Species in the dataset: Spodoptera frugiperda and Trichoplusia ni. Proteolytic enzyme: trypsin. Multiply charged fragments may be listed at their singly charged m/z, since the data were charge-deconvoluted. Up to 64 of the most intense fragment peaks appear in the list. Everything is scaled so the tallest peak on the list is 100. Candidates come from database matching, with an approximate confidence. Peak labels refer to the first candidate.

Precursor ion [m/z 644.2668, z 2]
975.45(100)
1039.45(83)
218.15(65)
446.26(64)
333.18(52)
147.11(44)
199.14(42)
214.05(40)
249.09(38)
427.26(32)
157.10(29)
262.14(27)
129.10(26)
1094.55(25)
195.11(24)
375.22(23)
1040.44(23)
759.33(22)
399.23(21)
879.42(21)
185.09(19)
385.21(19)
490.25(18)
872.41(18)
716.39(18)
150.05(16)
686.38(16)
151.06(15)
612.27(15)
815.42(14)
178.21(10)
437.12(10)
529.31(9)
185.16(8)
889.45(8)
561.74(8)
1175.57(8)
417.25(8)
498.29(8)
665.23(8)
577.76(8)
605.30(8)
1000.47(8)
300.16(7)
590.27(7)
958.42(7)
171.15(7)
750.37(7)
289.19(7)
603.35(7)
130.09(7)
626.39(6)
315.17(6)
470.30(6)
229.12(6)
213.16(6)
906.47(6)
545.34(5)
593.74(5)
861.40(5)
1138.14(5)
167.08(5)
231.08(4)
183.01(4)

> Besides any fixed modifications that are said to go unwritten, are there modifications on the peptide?
Yes, the peptide is modified: oxidation on M2, carbamidomethylation on C3 and oxidation on M5.

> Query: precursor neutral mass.
1286.519 Da = 2 × (m/z − 1.00728).

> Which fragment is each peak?
y1 +K = 147.11, y2 +D = 262.14, y3 +L = 375.22, y4 +D = 490.25, y5 +L = 603.35, y6 +M(ox) = 750.37, y7 +E = 879.42, y8 +C(cam) = 1039.45, y9^2 +M(ox) = 593.74, b2 +TM(ox) = 249.09, y1-H2O = 129.10, y1-NH3 = 130.09, y7-CH4SO = 815.42, y7-H2O = 861.40, y8-CH4SO = 975.45, y9-CH4SO^2 = 561.74, b2-CH4SO = 185.09, b2-H2O = 231.08, precursor-CH4SO^2 = 612.27, internal M(ox)C(cam)E = 437.12

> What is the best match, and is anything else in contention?
1. TM(ox)C(cam)EM(ox)LDLDK [confident]

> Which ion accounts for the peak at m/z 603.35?
That peak, m/z 603.35, is y5: the last 5 residues (LDLDK), charge 1+.